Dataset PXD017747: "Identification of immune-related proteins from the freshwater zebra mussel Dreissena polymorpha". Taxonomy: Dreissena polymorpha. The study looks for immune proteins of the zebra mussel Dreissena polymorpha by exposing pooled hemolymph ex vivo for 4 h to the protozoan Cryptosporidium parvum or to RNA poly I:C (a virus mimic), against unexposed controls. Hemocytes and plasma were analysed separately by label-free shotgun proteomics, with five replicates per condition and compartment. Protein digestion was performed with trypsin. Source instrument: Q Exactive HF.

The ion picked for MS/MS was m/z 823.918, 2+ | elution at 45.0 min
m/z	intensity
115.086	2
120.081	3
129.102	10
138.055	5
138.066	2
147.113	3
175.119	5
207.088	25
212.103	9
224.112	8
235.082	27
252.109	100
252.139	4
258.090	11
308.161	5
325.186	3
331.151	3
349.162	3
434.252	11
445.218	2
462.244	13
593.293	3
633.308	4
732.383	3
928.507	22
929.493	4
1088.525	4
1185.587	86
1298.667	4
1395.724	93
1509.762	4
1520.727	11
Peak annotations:
175.119	y1
212.103	int. NP
224.112	a2
235.082	b2-NH3
252.109	b2
258.090	int. PC(+57.02)
325.186	int. NPL
331.151	b3-H2O
349.162	b3
434.252	a4
445.218	b4-NH3
462.244	b4
593.293	y10²⁺
633.308	y5
732.383	y6
928.507	y8
1088.525	y9
1185.587	y10
1298.667	y11
1395.724	y12
1509.762	y13
Suggested sequence: HNPLPC(+57.02)PVVAQC(+57.02)VR (prob. 99%)
PTMs: carbamidomethylation on C6 and carbamidomethylation on C12 | Molecular formula: C70H115N23O19S2 | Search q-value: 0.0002 | Protein: Uncharacterized protein (DPMN_153806, A0A9D4FQK8) | Location: 453-466 | Organism: Dreissena polymorpha | Observed mass: 1645.821 Da